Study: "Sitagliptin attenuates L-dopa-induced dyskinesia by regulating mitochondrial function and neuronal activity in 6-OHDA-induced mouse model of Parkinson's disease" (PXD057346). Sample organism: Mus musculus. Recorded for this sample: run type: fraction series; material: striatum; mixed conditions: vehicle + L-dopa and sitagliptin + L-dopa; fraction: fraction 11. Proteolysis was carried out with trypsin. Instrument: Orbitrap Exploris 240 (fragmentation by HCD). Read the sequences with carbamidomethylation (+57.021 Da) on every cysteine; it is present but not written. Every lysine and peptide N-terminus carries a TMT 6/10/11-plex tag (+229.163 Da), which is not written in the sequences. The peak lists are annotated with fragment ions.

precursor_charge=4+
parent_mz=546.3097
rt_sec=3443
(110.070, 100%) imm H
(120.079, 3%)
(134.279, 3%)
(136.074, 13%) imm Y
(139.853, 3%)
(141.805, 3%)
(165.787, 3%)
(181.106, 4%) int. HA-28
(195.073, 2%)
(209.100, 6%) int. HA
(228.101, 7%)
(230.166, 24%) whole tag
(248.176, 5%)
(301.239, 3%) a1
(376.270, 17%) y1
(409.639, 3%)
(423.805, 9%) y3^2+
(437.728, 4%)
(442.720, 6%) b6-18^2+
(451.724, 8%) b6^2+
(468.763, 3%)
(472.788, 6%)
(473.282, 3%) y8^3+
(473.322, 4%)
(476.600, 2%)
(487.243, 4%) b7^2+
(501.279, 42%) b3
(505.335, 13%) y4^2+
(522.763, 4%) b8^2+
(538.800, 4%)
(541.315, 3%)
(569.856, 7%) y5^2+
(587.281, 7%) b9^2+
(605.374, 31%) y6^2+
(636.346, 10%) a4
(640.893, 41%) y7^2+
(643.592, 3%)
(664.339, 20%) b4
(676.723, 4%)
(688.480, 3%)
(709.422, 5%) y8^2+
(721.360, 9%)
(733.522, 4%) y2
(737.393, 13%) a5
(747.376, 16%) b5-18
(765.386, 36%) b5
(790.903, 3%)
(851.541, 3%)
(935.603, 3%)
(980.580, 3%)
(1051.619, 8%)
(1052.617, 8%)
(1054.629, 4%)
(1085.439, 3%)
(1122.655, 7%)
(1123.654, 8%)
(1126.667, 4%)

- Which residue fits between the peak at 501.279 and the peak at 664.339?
  They sit 163.060 apart, and that matches tyrosine (Y) (residue mass 163.063).

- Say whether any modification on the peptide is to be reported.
  No, none to report.

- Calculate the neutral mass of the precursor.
  It comes to 2181.210 Da, via (m/z − 1.00728) × 4.

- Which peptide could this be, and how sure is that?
  VGDYTHAAEYLKK (prob. 0.99)

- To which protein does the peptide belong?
  mRNA cap guanine-N(7) methyltransferase (Rnmt, Q9D0L8), residues 423 to 435.